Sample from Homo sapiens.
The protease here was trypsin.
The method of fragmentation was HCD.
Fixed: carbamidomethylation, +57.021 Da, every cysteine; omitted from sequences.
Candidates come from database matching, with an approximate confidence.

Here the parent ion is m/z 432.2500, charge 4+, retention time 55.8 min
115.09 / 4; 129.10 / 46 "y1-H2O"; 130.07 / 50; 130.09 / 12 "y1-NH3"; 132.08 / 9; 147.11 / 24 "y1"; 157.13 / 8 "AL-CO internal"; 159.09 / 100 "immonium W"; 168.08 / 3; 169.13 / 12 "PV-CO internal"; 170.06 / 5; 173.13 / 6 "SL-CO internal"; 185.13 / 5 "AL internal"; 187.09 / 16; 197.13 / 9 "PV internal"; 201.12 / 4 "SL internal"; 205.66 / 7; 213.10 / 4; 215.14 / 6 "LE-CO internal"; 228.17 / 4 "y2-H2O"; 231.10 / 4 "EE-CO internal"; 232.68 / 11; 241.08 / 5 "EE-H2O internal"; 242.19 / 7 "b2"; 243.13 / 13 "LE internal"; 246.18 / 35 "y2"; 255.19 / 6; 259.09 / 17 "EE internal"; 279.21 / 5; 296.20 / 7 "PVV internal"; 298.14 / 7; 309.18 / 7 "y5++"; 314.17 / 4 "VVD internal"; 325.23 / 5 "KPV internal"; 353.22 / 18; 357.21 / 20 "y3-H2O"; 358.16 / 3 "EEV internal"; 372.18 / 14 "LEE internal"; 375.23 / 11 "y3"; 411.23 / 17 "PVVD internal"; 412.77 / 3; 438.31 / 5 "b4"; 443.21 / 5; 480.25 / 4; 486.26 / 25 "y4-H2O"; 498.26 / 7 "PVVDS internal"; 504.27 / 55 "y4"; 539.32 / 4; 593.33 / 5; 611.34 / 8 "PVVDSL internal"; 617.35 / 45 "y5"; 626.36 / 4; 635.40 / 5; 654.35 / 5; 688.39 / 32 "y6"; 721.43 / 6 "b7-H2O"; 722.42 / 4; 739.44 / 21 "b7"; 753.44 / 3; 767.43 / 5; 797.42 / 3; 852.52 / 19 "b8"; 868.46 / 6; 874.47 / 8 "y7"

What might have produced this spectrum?
* IKPVVDSLWALEEVK - 99%

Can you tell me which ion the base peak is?
m/z 159.09 is identified as immonium W, representing the immonium ion of tryptophan.

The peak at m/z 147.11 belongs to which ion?
m/z 147.11 is y1: the last residue (K), charge 1+.